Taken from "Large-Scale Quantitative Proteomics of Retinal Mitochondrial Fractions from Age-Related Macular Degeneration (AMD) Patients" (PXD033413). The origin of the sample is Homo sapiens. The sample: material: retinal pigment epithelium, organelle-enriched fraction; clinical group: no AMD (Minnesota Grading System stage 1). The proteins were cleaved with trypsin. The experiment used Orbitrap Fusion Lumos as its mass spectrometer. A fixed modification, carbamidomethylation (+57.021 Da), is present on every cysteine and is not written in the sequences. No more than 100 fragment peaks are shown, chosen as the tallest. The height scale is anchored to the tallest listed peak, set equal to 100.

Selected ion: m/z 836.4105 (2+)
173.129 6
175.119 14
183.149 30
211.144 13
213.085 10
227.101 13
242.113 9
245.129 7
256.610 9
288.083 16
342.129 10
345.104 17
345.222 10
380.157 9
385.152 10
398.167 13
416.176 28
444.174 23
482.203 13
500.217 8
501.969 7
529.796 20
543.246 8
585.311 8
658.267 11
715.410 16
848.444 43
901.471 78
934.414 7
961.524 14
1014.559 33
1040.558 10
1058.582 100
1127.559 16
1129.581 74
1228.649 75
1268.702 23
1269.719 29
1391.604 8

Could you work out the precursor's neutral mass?
With 1.00728 as the proton mass, (m/z − 1.00728) × 2 = 1670.806 Da.

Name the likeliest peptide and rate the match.
N[Deamidated]GDGVVDIGELQEGLR - 95%

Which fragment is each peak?
m/z 901.471: y8
m/z 1228.649: y11
m/z 1129.581: y10
m/z 1014.559: y9
m/z 416.176: a5
m/z 444.174: b5
m/z 345.104: b4
m/z 288.083: b3
m/z 715.410: y6
m/z 175.119: y1
m/z 658.267: b7
m/z 345.222: y3
m/z 543.246: b6

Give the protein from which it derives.
Mitochondrial adenyl nucleotide antiporter SLC25A24 (SLC25A24, Q6NUK1), residues 34 to 49.